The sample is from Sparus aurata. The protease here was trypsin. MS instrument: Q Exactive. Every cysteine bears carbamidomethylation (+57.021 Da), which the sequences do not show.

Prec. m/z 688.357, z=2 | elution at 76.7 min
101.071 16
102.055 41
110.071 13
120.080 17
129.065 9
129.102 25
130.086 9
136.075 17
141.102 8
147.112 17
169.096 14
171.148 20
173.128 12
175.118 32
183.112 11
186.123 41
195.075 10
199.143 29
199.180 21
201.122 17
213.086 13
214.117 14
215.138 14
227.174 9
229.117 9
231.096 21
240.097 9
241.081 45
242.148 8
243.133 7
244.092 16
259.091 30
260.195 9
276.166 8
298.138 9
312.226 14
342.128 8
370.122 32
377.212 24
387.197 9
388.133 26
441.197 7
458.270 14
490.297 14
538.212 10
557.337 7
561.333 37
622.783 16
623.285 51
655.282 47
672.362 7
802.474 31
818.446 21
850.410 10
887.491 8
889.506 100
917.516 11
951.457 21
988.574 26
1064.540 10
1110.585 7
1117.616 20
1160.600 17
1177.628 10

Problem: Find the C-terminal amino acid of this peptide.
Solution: Arginine (R).

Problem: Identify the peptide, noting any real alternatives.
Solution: {"EEEVSLQAITTR": "99%"}

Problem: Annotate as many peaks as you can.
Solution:
889.506,y_8
241.081,b_2-18
102.055,a_1
561.333,y_5
370.122,b_3-18
175.118,y_1
802.474,y_7
259.091,b_2
388.133,b_3
988.574,y_9
377.212,y_3
231.096,a_2
1117.616,y_10
201.122,int(SL)
101.071,imm Q
215.138,int(IT)
490.297,y_4
173.128,int(SL-28)
183.112,int(SL-18)
229.117,int(EV)
276.166,y_2
242.148,int(LQ)
672.362,y_6-17

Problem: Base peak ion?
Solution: The ion y_8 accounts for m/z 889.506: the last 8 residues (SLQAITTR), charge 1+.

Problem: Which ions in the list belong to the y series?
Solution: y1, y2, y3, y4, y5, y7, y8, y9 and y10.